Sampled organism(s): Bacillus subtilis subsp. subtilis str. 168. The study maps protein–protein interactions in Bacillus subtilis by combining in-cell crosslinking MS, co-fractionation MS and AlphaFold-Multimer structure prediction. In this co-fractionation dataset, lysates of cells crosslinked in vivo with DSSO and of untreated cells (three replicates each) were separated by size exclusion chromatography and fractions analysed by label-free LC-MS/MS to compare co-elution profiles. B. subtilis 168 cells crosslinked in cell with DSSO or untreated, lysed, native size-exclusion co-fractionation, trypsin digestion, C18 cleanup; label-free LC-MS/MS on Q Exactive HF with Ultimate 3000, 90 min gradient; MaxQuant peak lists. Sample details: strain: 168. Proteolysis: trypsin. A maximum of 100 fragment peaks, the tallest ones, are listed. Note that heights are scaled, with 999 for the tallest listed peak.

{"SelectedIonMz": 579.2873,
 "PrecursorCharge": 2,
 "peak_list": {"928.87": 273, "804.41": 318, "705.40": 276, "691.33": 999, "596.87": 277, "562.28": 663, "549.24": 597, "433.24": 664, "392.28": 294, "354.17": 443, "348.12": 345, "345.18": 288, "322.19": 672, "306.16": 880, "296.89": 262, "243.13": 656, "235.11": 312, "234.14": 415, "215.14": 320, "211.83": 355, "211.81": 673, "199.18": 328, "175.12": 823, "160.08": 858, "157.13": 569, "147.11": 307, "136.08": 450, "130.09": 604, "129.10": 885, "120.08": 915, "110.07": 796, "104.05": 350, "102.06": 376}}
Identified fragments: y1 147.11, y2 234.14, y4 433.24, y5 562.28, y6 691.33, y7 804.41, b3 354.17, y1-H2O 129.10, y1-NH3 130.09, y3-NH3 345.18, Imm-E 102.06
Peptide call: [Gln->pyro-Glu]-QEILEEAQSK (0.99)
Chemical formula: C49H80N12O20
Calculated monoisotopic mass: 1156.5612 Da
Precursor mass error: -1.0 ppm
Matched intensity: 35%
From protein: DNA-directed RNA polymerase subunit beta' (rpoC, P37871)
Taxon: Bacillus subtilis